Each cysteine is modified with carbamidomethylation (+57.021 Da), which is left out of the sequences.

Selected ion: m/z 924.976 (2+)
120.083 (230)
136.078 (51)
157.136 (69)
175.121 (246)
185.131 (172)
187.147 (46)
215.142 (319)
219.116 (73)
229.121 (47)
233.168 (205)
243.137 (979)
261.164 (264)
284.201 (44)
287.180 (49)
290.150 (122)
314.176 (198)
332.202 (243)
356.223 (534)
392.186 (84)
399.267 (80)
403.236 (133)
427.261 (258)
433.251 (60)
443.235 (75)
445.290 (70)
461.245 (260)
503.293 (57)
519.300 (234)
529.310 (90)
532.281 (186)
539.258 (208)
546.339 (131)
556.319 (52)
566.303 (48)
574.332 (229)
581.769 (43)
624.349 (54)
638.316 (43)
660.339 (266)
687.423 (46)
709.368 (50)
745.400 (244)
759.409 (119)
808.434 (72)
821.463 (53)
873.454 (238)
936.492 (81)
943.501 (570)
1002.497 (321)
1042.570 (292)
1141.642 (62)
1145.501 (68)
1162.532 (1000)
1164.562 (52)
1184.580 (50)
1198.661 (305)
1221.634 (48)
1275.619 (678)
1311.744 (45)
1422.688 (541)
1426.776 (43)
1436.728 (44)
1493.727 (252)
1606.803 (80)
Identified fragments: 120.08 = imm. F, 157.14 = LA-CO internal, 175.12 = y1, 185.13 = LA internal, 215.14 = a2, 219.12 = AF internal, 229.12 = LD internal, 233.17 = FL-CO internal, 243.14 = b2, 261.16 = FL internal, 290.15 = y2, 314.18 = ELA internal, 332.20 = LAF internal, 356.22 = b3, 399.27 = a4, 403.24 = y3, 427.26 = b4, 445.29 = LAFL internal, 461.25 = ELAF internal, 532.28 = y4, 546.34 = a5, 556.32 = b5-H2O, 574.33 = b5, 581.77 = y9++, 638.32 = y10++, 660.34 = y5, 687.42 = b6, 759.41 = y6, 873.45 = y7, 1002.50 = y8, 1145.50 = y9-NH3, 1162.53 = y9, 1275.62 = y10, 1422.69 = y11, 1493.73 = y12, 1606.80 = y13
Top candidate: IELAFLCENVQELDR
Match confidence: secure, 99%
Mods: only the fixed ones | Elemental formula: C80H129N21O27S | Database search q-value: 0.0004 | Protein match: Glyoxalase (BTBSAS_50137, A0A1D2KG62) | Location: 69-83 | Neutral mass: 1847.937 Da | Stretches of unproven order: I1-E2

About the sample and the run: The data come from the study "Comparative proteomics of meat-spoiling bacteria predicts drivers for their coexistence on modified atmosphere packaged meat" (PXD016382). The peptides result from digestion with trypsin. Data were collected with HCD fragmentation on Q Exactive HF-X.